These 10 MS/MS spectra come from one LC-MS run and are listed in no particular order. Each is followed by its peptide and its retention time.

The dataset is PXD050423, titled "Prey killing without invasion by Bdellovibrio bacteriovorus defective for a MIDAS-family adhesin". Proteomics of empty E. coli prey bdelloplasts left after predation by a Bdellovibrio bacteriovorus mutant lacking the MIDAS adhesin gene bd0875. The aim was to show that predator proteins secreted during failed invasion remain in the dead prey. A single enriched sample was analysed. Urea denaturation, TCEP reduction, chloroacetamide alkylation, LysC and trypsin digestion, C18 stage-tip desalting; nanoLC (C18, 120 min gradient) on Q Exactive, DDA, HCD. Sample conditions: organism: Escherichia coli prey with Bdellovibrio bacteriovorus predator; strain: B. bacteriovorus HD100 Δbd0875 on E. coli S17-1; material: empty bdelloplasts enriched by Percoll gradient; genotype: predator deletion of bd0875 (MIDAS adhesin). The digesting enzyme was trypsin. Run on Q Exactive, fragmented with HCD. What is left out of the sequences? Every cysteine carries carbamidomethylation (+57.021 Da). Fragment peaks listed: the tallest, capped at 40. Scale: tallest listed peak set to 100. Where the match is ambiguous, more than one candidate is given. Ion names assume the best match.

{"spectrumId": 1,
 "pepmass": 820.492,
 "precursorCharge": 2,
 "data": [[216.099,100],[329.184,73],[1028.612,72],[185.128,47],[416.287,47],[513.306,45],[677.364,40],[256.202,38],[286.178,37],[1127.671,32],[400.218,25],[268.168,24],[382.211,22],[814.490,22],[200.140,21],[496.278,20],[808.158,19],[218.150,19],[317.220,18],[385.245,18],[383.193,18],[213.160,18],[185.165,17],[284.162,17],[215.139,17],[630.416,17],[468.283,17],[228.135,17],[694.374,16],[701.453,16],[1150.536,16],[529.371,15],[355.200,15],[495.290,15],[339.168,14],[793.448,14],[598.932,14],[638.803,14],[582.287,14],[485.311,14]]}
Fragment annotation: b2 at 185.128; internal LV-CO at 185.165; y2-H2O at 200.140; internal LV at 213.160; internal LT at 215.139; internal TN at 216.099; y2 at 218.150; internal NL at 228.135; b3-H2O at 268.168; b3 at 286.178; y3 at 317.220; internal LTN at 329.184; b4-H2O at 382.211; b4-NH3 at 383.193; internal VATI at 385.245; b4 at 400.218; y4 at 416.287; a5 at 485.311; b5-H2O at 495.290; b5-NH3 at 496.278; b5 at 513.306; y5 at 529.371; y6 at 630.416; y7 at 701.453; y11 at 1028.612; y12 at 1127.671
Proposed peptide: ALTNLVGNGVATIVVAK
Reliability: confident, 99%
Elution time: 70.4 minutes

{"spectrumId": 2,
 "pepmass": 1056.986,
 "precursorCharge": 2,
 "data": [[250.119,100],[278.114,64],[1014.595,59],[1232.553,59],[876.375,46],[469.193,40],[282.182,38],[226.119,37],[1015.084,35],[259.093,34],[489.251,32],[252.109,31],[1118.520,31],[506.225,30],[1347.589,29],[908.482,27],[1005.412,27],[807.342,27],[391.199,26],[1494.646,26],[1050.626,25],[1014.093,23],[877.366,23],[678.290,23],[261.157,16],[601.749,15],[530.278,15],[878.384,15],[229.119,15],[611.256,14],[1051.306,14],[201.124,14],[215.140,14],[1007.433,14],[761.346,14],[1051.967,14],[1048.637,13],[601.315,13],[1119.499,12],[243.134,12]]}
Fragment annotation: a2 at 250.119; b2 at 278.114; b3 at 391.199; b4 at 506.225; y5 at 678.290; y6 at 807.342; y9 at 1118.520; y11 at 1232.553; y12 at 1347.589; y13 at 1494.646
Proposed peptide: NYIDIFDGGPTLECDIDR
Reliability: confident, 99%
Elution time: 95.0 minutes

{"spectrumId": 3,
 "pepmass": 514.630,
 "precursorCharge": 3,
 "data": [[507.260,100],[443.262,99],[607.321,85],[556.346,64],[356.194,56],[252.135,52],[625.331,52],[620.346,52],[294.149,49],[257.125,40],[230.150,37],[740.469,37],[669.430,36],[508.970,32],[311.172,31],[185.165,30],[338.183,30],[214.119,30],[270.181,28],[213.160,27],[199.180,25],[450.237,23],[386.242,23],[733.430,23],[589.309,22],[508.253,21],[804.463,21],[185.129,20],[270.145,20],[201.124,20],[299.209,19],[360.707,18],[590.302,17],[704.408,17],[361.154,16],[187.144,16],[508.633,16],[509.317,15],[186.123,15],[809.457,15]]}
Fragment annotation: internal IA at 185.129; internal GGV at 214.119; y2-CH4SO at 230.150; internal PAT-H2O at 252.135; b3 at 257.125; internal PAT at 270.145; y2 at 294.149; b4-H2O at 338.183; b4 at 356.194; internal GGVM(ox) at 361.154; y4-CH4SO at 386.242; y5-CH4SO at 443.262; y4 at 450.237; y5 at 507.260; y6-CH4SO at 556.346; b7-H2O at 607.321; y6 at 620.346; b7 at 625.331; y7-CH4SO at 669.430; y7 at 733.430; y8-CH4SO at 740.469; y8 at 804.463; b9 at 809.457
Proposed peptide: QGAVPATIAIIGGVM(ox)K
Reliability: confident, 99%
Elution time: 56.8 minutes

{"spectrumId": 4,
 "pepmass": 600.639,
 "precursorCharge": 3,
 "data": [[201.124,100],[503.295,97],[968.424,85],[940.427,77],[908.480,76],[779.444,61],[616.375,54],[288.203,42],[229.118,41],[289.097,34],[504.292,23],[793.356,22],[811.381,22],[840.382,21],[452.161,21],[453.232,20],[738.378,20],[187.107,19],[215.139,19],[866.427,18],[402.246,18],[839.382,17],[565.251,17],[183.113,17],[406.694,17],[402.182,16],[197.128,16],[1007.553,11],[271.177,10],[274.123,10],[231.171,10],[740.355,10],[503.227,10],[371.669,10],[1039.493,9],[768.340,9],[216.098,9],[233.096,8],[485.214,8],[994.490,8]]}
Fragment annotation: internal IT-H2O at 197.128; a2 at 201.124; internal IT at 215.139; internal TN at 216.098; b2 at 229.118; y2-NH3 at 271.177; internal LC at 274.123; y2 at 288.203; internal CQ at 289.097; internal LCQ at 402.182; y3 at 402.246; internal CQY at 452.161; y4 at 503.295; y5 at 616.375; y6 at 779.444; b6 at 793.356; y7 at 908.480; y8 at 1007.553
Proposed peptide: DILCQYVEYITNIR
Reliability: confident, 99%
Elution time: 130.5 minutes

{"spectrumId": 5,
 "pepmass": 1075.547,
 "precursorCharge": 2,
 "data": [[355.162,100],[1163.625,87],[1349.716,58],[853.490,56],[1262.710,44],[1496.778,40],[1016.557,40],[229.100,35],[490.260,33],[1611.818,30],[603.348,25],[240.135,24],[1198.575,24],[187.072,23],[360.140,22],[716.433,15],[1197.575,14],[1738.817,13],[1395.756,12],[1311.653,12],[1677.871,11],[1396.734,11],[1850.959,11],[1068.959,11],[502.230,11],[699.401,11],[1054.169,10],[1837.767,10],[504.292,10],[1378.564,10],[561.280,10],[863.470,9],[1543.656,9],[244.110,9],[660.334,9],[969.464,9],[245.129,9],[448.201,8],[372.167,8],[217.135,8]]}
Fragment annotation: b2 at 187.072; internal PAA at 240.135; internal PAAD at 355.162; internal FYH at 448.201; y4 at 490.260; internal PAADF at 502.230; internal FYHL at 561.280; y5 at 603.348; y6-NH3 at 699.401; y6 at 716.433; y7 at 853.490; b10-H2O at 969.464; y8 at 1016.557; y9 at 1163.625; y11 at 1349.716; y12 at 1496.778; y13 at 1611.818; y16 at 1850.959
Proposed peptide: EGLPAADFSVFYHLISIDR
Reliability: confident, 99%
Elution time: 122.6 minutes

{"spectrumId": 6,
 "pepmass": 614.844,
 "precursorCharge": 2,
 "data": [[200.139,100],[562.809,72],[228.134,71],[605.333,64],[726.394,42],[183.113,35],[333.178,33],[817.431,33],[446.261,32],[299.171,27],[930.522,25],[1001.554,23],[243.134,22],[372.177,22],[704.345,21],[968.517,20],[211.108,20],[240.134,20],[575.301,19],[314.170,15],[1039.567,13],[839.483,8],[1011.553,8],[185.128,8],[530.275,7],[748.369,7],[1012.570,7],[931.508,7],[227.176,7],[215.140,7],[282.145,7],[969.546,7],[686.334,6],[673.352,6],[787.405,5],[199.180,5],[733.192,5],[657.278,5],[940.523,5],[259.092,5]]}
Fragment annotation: internal LA at 185.128; internal LL-CO at 199.180; a2 at 200.139; b2-NH3 at 211.108; internal LE-CO at 215.140; internal LL at 227.176; b2 at 228.134; internal LE at 243.134; internal EE at 259.092; b3-NH3 at 282.145; b3 at 299.171; y3 at 333.178; internal LEE at 372.177; y4 at 446.261; y5 at 575.301; y6-H2O at 686.334; y6 at 704.345; y7 at 817.431; y8 at 930.522; y9 at 1001.554
Proposed peptide: NLALLEELGEK
Reliability: confident, 99%
Elution time: 69.3 minutes

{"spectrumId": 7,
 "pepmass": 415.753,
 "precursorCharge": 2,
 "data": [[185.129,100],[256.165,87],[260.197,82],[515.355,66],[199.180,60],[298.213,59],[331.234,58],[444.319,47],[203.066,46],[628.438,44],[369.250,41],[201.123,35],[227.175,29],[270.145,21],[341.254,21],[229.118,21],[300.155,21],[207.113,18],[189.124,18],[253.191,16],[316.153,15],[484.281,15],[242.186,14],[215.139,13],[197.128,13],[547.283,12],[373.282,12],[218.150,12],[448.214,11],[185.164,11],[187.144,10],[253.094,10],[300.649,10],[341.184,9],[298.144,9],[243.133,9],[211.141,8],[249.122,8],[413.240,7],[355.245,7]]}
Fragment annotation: b2 at 203.066; y2-H2O at 242.186; internal ALA at 256.165; y2 at 260.197; b3-H2O at 298.144; internal LAL at 298.213; internal DLA at 300.155; b3 at 316.153; y3 at 331.234; internal LALA at 369.250; internal DLAL at 413.240; y4 at 444.319; y5 at 515.355; y6 at 628.438
Proposed peptide: SDLALALK
Reliability: confident, 99%
Elution time: 30.1 minutes

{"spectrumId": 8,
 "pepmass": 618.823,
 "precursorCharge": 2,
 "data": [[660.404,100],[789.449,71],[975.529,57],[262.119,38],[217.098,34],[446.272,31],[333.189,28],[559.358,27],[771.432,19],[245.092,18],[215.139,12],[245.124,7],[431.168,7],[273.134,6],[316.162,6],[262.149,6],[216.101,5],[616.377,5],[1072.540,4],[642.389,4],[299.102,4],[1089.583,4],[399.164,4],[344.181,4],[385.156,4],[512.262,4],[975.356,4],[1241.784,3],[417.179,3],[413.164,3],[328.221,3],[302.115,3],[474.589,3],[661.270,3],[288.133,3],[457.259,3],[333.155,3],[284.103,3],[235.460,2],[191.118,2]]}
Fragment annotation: internal TL at 215.139; b2-NH3 at 245.092; y2-NH3 at 245.124; b2 at 262.119; y2 at 262.149; y3-NH3 at 316.162; internal TLI at 328.221; y3 at 333.189; internal ETL at 344.181; internal WET-H2O at 399.164; internal WET at 417.179; b3-NH3 at 431.168; y4 at 446.272; y5 at 559.358; y6-H2O at 642.389; y6 at 660.404; b5-NH3 at 661.270; y7-H2O at 771.432; y7 at 789.449; y8 at 975.529; y9-NH3 at 1072.540; y9 at 1089.583
Proposed peptide: FNWETLIASR
Reliability: confident, 99%
Elution time: 82.9 minutes

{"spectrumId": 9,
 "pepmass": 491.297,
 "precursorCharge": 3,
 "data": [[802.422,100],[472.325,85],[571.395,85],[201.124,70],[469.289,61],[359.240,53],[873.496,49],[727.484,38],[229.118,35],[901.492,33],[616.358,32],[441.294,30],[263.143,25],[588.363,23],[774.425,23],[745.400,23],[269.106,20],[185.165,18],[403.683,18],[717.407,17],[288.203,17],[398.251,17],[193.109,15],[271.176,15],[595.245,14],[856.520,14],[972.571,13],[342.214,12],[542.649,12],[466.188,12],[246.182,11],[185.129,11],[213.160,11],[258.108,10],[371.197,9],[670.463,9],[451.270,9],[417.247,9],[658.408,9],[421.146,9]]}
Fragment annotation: internal IA at 185.129; internal VI-CO at 185.165; internal VI at 213.160; y2-NH3 at 271.176; y2 at 288.203; y3-NH3 at 342.214; y3 at 359.240; b3 at 398.251; a4 at 441.294; b4 at 469.289; y4 at 472.325; y5 at 571.395; a5 at 588.363; b5 at 616.358; y6 at 670.463; a6 at 717.407; y7 at 727.484; b6 at 745.400; a7 at 774.425; b7 at 802.422; y8 at 856.520; a8 at 873.496; b8 at 901.492
Proposed peptide: RLQAFEGVVIAIR
Reliability: confident, 99%
Elution time: 57.9 minutes

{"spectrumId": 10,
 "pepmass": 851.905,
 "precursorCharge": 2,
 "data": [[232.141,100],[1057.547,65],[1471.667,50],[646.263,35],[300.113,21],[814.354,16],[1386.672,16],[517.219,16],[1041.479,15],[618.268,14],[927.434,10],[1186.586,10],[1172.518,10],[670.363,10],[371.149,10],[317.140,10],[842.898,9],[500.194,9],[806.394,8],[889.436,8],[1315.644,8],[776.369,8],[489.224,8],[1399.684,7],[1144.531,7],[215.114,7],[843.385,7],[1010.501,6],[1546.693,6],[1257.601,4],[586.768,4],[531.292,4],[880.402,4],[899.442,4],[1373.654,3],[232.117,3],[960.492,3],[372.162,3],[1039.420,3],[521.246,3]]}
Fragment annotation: y2-NH3 at 215.114; y2 at 232.141; b2-NH3 at 300.113; b2 at 317.140; b3-NH3 at 371.149; a4 at 489.224; b4-NH3 at 500.194; b4 at 517.219; b9++ at 521.246; y5 at 531.292; b10++ at 586.768; a5 at 618.268; b5 at 646.263; y7 at 776.369; b7 at 814.354; p-H2O++ at 842.898; p-NH3++ at 843.385; a8 at 899.442; b8 at 927.434; y9 at 960.492; b9 at 1041.479; y10 at 1057.547; a10 at 1144.531; b10 at 1172.518; y11 at 1186.586; y12 at 1315.644; y13 at 1386.672; b13 at 1471.667
Proposed peptide: CRAEEPALNMLADGR
Reliability: confident, 99%
Elution time: 28.2 minutes